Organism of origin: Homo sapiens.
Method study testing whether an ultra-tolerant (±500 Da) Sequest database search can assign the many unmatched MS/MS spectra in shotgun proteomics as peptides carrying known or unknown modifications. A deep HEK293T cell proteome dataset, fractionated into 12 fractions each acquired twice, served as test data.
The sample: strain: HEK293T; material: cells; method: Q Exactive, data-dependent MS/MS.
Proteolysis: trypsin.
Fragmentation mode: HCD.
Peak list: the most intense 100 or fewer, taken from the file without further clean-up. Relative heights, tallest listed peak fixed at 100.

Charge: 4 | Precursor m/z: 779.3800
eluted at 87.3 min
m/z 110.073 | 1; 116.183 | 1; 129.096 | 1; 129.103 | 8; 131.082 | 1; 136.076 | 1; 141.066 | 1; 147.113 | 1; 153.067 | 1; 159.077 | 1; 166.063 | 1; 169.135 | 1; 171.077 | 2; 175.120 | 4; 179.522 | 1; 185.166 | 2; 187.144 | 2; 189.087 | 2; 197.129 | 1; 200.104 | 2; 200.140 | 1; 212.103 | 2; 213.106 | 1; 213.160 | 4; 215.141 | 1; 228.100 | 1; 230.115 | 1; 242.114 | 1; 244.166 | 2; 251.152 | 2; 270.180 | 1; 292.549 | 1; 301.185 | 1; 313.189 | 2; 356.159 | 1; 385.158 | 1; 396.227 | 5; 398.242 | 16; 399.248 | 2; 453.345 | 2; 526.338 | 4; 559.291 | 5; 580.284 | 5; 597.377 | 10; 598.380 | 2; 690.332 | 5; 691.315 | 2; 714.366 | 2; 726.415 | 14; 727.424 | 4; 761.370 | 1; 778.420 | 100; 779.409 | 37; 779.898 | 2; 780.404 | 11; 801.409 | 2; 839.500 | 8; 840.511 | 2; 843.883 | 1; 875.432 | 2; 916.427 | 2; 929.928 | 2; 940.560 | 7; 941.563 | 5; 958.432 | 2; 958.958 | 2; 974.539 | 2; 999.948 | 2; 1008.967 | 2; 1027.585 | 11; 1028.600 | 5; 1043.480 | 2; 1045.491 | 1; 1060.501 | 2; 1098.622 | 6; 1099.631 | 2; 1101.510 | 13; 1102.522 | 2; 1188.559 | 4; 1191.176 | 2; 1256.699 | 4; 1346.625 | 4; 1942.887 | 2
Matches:
- (-17.03)-QDRNQRPSSMVSETSTAGTASTLEAKPGPK - highly likely, 90%
Chemical formula: C127H212N40O49S | Explained intensity: 34% | Bond coverage: 14 of 29 | From protein: Pleckstrin homology domain-containing family A member 7 (PLEKHA7, Q6IQ23) | Location: 110-139 | Organism: Homo sapiens | Observed mass: 3113.491 Da | Order taken from the database: Q1-S15, T16-A17
Peak labels: 147.113 -> y1, 244.166 -> y2, 301.185 -> y3, 398.242 -> y4, 526.338 -> y5, 597.377 -> y6, 726.415 -> y7, 839.500 -> y8, 940.560 -> y9, 1027.585 -> y10, 1098.622 -> y11, 1256.699 -> y13, 843.883 -> b15^2, 929.928 -> b17^2, 958.432 -> b18^2, 1008.967 -> b19^2, 129.103 -> y1-18, 999.948 -> b19-18^2, 131.082 -> GT-28 internal, 141.066 -> GT-18 internal, 159.077 -> GT internal, 171.077 -> TS-18 internal, 187.144 -> TL-28 internal, 189.087 -> TS internal, 197.129 -> TL-18 internal, 200.140 -> AK internal, 212.103 -> TAG-18 internal, 215.141 -> TL internal, 230.115 -> TAG internal, 399.248 -> y4 iso1, 598.380 -> y6 iso1, 727.424 -> y7 iso1, 941.563 -> y9 iso1, 1099.631 -> y11 iso1